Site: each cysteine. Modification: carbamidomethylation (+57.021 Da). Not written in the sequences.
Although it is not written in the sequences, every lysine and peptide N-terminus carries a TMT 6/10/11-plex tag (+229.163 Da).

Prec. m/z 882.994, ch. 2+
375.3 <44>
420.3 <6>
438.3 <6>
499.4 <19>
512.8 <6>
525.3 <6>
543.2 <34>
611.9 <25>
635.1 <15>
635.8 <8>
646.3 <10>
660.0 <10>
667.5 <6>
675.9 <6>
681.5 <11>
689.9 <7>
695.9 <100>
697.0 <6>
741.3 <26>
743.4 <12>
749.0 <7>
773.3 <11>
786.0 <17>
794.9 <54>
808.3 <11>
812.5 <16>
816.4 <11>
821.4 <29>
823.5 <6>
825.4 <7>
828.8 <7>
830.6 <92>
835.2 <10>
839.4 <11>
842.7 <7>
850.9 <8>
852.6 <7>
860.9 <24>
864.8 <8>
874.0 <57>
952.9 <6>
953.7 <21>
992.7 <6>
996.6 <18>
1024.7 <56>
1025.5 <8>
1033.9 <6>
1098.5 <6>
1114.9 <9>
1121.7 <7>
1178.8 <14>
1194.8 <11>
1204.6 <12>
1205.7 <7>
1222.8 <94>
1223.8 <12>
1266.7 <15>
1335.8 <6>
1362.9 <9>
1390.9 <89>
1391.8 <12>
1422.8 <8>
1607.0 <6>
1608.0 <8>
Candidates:
1. LRPAGTQAPTPAPTAS, high
PTMs: only the fixed ones; Calculated mass: 1763.9733 Da; Explained intensity: 69%; Bond coverage: 10 of 15; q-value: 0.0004; Species: Paratrimastix pyriformis
Fragment annotation:
375.3,y_4
499.4,b_2
525.3,y_6-H2O
543.2,y_6
611.9,b_10++
667.5,b_4
695.9,b_12++
741.3,y_8
794.9,b_14++
812.5,y_9
830.6,b_15++
874.0,parent-H2O++
953.7,b_7
1024.7,b_8
1025.5,b_8 M+1
1098.5,y_12
1121.7,b_9
1194.8,a_10
1204.6,b_10-H2O
1222.8,b_10
1223.8,b_10 M+1
1266.7,y_14
1390.9,b_12
1391.8,b_12 M+1
1422.8,y_15

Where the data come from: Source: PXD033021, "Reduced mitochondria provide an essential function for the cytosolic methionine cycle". The sample material stems from Paratrimastix pyriformis. Sample details: material: cells; tmt channels: differential centrifugation subcellular fractions (LOPIT). For digestion, trypsin was used. These are CID spectra acquired on Orbitrap Fusion. Low-resolution MS/MS; allow 0.5 m/z on fragment masses.